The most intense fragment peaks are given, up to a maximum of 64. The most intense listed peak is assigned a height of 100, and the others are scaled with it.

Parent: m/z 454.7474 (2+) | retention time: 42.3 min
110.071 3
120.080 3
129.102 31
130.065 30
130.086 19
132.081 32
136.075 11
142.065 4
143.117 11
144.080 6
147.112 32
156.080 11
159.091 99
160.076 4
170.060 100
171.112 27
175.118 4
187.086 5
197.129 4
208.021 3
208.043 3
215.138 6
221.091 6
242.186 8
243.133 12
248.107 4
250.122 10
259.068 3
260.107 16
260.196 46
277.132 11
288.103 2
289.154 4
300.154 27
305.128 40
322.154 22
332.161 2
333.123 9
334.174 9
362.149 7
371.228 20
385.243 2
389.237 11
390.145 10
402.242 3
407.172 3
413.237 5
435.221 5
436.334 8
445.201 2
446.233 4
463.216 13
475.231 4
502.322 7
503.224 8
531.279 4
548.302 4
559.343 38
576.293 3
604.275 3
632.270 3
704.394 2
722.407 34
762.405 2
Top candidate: WYGLELK [secure]
PTMs: none | Elemental formula: C45H65N9O11 | Monoisotopic mass: 907.4804 Da | Error: -0.1 ppm | Cleavages seen: 6 of 6 | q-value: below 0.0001 | Measured neutral mass: 907.480 Da
Peaks accounted for:
- y1-H2O+, 129.102
- y1-NH3+, 130.086
- immonium Y, 136.075
- y1+, 147.112
- immonium W, 159.091
- y2-H2O+, 242.186
- y2+, 260.196
- int(GLE), 300.154
- a2+, 322.154
- int(YGL), 334.174
- y3-H2O+, 371.228
- y3+, 389.237
- b3+, 407.172
- int(GLEL), 413.237
- p-NH3++, 446.233
- int(YGLE), 463.216
- y4+, 502.322
- y5+, 559.343
- y6-H2O+, 704.394
- y6+, 722.407

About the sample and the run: Proteins were digested with trypsin. Instrument: Q Exactive, HCD.